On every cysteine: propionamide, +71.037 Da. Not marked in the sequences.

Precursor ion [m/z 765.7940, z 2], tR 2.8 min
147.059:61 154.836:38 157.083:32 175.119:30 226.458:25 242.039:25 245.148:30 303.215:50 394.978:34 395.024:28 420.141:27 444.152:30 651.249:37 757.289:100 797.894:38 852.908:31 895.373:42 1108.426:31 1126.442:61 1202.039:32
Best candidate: ETCGCCDCEKR (90%)
Mass error: +0.2 ppm | Share of listed intensity explained: 44% | Bond coverage: 4 of 10 | Residues whose order the peaks leave open: E1-C3, G4-C5, C6-E9
Interpreted peaks:
175.12 y1
303.22 y2
895.37 y6
1126.44 y8
1108.43 y8-H2O
444.15 b4-H2O
757.29 p-NH3++

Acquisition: Organism(s): Homo sapiens. Conditions of this sample: material: brain tissue, Brodmann area 39; extract: sarkosyl-insoluble fraction; clinical group: progressive supranuclear palsy. Digestion protease: trypsin. Run on Q Exactive HF, fragmented with HCD.